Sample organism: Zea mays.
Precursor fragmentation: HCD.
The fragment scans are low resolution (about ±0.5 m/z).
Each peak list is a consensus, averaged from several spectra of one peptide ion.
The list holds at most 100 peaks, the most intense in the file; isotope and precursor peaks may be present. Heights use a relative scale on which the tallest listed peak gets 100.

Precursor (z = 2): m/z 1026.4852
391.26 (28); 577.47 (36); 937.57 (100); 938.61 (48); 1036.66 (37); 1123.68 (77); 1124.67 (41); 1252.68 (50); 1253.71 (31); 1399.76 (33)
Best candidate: YVAGDM(ox)FESVSSADAVFLK
Match confidence: good
Modified residues: oxidation on M6; Molecular formula: C92H138N20O31S; Share of listed intensity explained: 100%; Cleavages seen: 7 of 18; Order not shown by the fragments: Y1-G4, D5-M6, S11-D14, A15-K19
Ion assignments: y5+ (577.47); y9+ (937.57); y10+ (1036.66); y11+ (1123.68); y12+ (1252.68); y13+ (1399.76); b4+ (391.26); y9+ M+1 (938.61); y11+ M+1 (1124.67); y12+ M+1 (1253.71)